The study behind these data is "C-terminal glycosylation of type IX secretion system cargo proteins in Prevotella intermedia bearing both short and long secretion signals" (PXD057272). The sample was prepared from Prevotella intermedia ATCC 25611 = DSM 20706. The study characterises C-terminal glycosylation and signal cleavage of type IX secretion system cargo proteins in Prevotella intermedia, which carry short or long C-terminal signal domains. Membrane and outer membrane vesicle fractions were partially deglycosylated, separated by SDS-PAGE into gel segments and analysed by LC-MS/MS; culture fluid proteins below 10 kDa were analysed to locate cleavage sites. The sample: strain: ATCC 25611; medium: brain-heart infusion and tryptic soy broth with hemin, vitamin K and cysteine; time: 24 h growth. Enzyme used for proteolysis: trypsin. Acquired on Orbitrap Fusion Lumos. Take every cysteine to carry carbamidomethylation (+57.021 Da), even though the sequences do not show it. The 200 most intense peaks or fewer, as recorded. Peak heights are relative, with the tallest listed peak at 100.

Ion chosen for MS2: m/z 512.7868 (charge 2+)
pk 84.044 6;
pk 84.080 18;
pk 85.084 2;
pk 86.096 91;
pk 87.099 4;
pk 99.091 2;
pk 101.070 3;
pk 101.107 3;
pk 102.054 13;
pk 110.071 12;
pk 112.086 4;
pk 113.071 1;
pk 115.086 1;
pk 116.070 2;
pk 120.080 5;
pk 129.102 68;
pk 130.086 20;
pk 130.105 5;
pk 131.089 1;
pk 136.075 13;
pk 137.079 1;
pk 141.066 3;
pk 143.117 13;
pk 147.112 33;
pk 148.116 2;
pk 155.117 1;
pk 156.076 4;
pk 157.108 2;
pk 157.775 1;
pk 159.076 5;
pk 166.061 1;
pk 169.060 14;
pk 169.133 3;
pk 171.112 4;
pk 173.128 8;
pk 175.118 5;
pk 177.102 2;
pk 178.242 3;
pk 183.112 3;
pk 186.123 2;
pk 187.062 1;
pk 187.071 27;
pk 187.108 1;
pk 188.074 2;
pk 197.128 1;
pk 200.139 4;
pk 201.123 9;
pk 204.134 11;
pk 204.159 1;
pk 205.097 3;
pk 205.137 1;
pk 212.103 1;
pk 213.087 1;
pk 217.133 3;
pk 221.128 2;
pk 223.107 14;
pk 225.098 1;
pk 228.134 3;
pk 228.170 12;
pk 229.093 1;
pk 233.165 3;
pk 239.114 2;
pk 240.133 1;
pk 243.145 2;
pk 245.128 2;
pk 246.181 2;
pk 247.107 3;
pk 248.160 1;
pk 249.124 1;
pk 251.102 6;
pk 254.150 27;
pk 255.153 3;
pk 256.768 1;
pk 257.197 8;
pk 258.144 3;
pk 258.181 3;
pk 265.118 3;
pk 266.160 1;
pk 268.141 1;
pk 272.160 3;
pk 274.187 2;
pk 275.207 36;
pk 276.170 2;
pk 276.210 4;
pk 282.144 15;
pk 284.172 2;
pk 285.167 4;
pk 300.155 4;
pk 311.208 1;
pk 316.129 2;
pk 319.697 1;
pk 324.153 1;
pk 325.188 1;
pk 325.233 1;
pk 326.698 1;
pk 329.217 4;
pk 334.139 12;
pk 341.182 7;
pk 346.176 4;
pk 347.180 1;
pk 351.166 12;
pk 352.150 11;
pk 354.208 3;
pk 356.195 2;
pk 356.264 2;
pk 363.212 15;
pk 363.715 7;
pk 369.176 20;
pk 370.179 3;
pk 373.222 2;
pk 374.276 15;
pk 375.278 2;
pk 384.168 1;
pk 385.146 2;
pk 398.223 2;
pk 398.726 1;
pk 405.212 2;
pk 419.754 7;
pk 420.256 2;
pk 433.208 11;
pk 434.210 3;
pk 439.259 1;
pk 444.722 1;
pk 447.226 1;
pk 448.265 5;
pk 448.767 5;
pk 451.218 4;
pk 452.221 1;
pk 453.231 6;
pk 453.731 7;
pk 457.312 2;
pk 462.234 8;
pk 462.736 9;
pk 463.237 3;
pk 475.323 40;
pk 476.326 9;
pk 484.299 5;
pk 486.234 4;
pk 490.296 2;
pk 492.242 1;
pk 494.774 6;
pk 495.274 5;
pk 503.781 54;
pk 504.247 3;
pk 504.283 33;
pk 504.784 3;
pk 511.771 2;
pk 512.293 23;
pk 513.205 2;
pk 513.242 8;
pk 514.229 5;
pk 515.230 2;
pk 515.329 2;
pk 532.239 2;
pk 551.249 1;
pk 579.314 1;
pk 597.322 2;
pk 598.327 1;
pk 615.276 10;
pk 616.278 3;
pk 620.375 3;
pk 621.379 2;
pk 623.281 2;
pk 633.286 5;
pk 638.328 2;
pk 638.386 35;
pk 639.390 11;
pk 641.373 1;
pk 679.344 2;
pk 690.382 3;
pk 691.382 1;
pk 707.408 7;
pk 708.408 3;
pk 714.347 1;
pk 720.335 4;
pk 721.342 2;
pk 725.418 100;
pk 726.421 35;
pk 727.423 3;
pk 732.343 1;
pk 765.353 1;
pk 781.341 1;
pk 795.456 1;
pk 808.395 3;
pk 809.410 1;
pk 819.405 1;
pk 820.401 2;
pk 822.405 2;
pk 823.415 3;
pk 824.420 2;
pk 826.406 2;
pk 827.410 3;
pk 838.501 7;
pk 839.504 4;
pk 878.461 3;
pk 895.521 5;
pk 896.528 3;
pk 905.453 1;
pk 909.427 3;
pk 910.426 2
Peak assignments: 147.112 is y(1) +K, 275.207 is y(2) +K, 374.276 is y(3) +V, 475.323 is y(4) +T, 638.386 is y(5) +Y, 319.697 is y(5)^2+, 725.418 is y(6) +S, 363.212 is y(6)^2+, 838.501 is y(7) +I, 419.754 is y(7)^2+, 895.521 is y(8) +G, 448.265 is y(8)^2+, 187.071 is b(2) +EG, 300.155 is b(3) +I, 878.461 is b(8), 129.102 is y(1)-18, 130.086 is y(1)-17, 257.197 is y(2)-18, 258.181 is y(2)-17, 356.264 is y(3)-18, 457.312 is y(4)-18, 620.375 is y(5)-18, 707.408 is y(6)-18, 354.208 is y(6)-18^2+, 439.259 is y(8)-18^2+, 169.060 is b(2)-18, 282.144 is b(3)-18, 369.176 is b(4)-18, 532.239 is b(5)-18, 633.286 is b(6)-18, 102.054 is a(1), 159.076 is a(2), 272.160 is a(3), 503.781 is precursor-18^2+, 143.117 is internal GI-28, 171.112 is internal GI, 173.128 is internal IS-28, 183.112 is internal IS-18, 201.123 is internal IS, 223.107 is internal SY-28, 228.170 is internal VK, 240.133 is internal GIS-18, 247.107 is internal YT-18, 251.102 is internal SY, 258.144 is internal GIS, 265.118 is internal YT, 311.208 is internal TVK-18, 329.217 is internal TVK, 334.139 is internal SYT-18, 352.150 is internal SYT, 451.218 is internal SYTV, 84.044 is Imm-E-18, 84.080 is Imm-K-17, 86.096 is Imm-L/I, 101.107 is Imm-K, 136.075 is Imm-Y, 85.084 is Imm-K-17 isotope, 87.099 is Imm-L/I isotope, 130.105 is y(1)-18 isotope, 131.089 is y(1)-17 isotope, 137.079 is Imm-Y isotope, 148.116 is y(1) isotope, 188.074 is b(2) isotope, 276.210 is y(2) isotope, 363.715 is y(6)^2+ isotope, 370.179 is b(4)-18 isotope, 375.278 is y(3) isotope, 420.256 is y(7)^2+ isotope, 448.767 is y(8)^2+ isotope, 452.221 is internal SYTV isotope, 476.326 is y(4) isotope, 504.283 is precursor-18^2+ isotope, 504.784 is precursor-18^2+ 2nd isotope, 621.379 is y(5)-18 isotope, 639.390 is y(5) isotope, 708.408 is y(6)-18 isotope, 726.421 is y(6) isotope, 727.423 is y(6) 2nd isotope, 839.504 is y(7) isotope, 896.528 is y(8) isotope
Suggested sequence: EGISYTVKK [confident]
Formula: C46H77N11O15
Precursor error: -1.0 ppm
Bond coverage: 8 of 8
Order taken from the database: none